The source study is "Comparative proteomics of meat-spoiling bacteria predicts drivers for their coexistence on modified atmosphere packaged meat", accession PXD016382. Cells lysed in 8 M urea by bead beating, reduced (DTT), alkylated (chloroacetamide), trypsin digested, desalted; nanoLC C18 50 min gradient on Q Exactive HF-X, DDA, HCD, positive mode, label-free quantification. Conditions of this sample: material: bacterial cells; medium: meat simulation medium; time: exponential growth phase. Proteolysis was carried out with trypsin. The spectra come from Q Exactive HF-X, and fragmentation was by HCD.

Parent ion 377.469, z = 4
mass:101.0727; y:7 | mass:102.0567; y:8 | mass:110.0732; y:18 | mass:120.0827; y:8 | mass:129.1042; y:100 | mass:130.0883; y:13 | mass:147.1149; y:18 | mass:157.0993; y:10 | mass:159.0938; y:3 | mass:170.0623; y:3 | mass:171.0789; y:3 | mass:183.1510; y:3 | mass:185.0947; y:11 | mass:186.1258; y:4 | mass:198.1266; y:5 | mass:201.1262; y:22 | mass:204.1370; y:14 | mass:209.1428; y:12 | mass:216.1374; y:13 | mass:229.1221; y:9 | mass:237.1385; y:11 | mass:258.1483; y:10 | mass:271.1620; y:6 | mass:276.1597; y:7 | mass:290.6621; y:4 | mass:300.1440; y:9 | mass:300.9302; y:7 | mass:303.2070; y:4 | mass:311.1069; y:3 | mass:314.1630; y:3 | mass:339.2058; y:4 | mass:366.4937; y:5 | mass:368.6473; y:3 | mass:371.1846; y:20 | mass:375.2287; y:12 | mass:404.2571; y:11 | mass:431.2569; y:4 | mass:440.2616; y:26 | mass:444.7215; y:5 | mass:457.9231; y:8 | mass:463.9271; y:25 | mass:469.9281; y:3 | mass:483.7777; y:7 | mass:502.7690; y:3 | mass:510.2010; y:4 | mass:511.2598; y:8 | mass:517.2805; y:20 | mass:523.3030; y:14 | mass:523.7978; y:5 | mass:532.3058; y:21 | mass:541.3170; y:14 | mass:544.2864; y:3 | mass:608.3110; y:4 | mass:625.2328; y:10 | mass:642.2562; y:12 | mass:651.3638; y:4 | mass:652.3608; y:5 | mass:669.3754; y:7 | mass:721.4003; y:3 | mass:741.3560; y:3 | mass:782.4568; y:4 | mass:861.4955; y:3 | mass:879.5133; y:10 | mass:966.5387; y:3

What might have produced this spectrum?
{"VESKPSPLQHTVGK": "firm"}

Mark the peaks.
147.1149: y1 +K | 204.1370: y2 +G | 303.2070: y3 +V | 404.2571: y4 +T | 541.3170: y5 +H | 271.1620: y5++ | 669.3754: y6 +Q | 782.4568: y7 +L | 879.5133: y8 +P | 440.2616: y8++ | 483.7777: y9++ +S | 532.3058: y10++ +P | 469.9281: y13+++ +ESK | 229.1221: b2 +VE | 966.5387: b9 | 652.3608: b12++ +HTV | 129.1042: y1-H2O | 130.0883: y1-NH3 | 186.1258: y2-H2O | 523.3030: y5-H2O | 651.3638: y6-H2O | 431.2569: y8-H2O++ | 523.7978: y10-NH3++ | 201.1262: a2 | 258.1483: int(TVG) | 339.2058: int(PLQ) | 101.0727: immonium Q | 102.0567: immonium E | 110.0732: immonium H

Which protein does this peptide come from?
Magnesium-transporting ATPase (CKN69_02960, A0A7Z8CZQ0, Carnobacterium divergens), residues 241 to 254; number of other genes with the same peptide: 1.